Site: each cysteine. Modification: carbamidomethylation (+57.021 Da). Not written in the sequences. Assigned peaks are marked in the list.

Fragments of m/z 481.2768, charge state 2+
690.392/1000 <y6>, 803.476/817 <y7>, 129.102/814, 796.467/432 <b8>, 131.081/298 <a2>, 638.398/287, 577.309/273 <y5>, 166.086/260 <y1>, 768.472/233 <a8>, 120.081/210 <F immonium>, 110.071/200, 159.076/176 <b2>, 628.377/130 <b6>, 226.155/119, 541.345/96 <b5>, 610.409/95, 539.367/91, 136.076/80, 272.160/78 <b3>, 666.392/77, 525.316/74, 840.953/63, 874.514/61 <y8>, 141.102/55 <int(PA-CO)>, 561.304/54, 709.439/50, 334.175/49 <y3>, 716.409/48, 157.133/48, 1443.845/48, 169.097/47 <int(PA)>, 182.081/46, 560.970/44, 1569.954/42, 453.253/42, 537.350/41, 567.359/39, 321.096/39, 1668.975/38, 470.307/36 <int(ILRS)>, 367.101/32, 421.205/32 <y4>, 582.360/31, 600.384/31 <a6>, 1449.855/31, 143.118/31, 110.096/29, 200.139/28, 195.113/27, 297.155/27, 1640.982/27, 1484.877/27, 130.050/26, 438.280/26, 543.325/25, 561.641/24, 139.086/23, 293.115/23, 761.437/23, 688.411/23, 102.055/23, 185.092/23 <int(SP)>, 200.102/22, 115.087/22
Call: SAILRSPAF
Estimated confidence: 0.99
Elemental formula: C44H72N12O12; Monoisotopic mass: 960.5393 Da; Cleavages seen: 7 of 8; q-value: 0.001; Source protein: E3 ubiquitin-protein ligase HUWE1 (HUWE1, Q7Z6Z7); Residues: 3122-3130; Observed mass: 960.539 Da; Residues the ladder does not order: P7-A8

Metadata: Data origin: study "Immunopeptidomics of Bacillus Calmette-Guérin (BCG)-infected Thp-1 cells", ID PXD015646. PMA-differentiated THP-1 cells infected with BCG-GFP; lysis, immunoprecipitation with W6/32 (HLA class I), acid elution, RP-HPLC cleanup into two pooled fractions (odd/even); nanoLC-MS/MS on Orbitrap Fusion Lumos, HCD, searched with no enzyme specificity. Experimental condition: organism: Homo sapiens infected with Mycobacterium bovis BCG; strain: THP-1; material: macrophage-like cells (PMA-differentiated); treatment: infection with BCG-GFP; extract: HLA class I-bound peptides (W6/32 immunoprecipitation); fraction: pooled even HPLC fractions. Digestion: none; peptides measured without protease treatment. Acquisition was done on Orbitrap Fusion Lumos.